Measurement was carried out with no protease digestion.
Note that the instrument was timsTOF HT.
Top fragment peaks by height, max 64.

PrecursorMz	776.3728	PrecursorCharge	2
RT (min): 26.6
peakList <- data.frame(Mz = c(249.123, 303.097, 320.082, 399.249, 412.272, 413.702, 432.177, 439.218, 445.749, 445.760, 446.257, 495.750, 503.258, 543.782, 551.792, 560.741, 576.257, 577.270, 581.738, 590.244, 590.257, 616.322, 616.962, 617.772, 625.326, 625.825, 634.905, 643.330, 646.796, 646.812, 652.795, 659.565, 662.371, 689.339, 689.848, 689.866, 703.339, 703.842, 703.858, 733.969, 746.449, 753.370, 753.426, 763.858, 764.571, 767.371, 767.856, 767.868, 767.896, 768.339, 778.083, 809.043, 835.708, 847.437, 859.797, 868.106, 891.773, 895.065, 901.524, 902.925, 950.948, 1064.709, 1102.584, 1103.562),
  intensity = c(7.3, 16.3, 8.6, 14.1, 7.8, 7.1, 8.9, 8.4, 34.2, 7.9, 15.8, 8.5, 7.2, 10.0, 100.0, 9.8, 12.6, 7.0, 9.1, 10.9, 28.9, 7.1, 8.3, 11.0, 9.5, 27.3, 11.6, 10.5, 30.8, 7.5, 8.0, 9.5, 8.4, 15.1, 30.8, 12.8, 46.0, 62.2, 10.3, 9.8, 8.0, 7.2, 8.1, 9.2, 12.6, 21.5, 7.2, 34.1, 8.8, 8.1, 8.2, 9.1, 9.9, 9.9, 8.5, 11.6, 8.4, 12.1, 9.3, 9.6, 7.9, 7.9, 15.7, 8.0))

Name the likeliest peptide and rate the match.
{"[Acetyl]-MEFPDHSRHLLQ": "99%"}

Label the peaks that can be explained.
753.426 y6
445.749 y7^2+
503.258 y8^2+
1102.584 y9
551.792 y9^2+
625.326 y10^2+
689.848 y11^2+
303.097 b2
590.257 b9^2+
646.796 b10^2+
703.339 b11^2+
616.322 y10-18^2+
581.738 b9-17^2+
767.371 prec-18^2+
767.856 prec-17^2+
703.842 b11^2+ 13C
767.868 prec-18^2+ 13C

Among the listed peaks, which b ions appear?
b2, b9, b10 and b11.

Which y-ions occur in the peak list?
y6, y7, y8, y9, y10 and y11.

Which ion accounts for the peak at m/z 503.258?
Assignment for m/z 503.258: y8^2+, i.e. the last 8 residues (DHSRHLLQ), charge 2+.

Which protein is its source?
Zinc finger and BTB domain-containing protein 18 (Zbtb18, Q9WUK6), residues 1 to 12.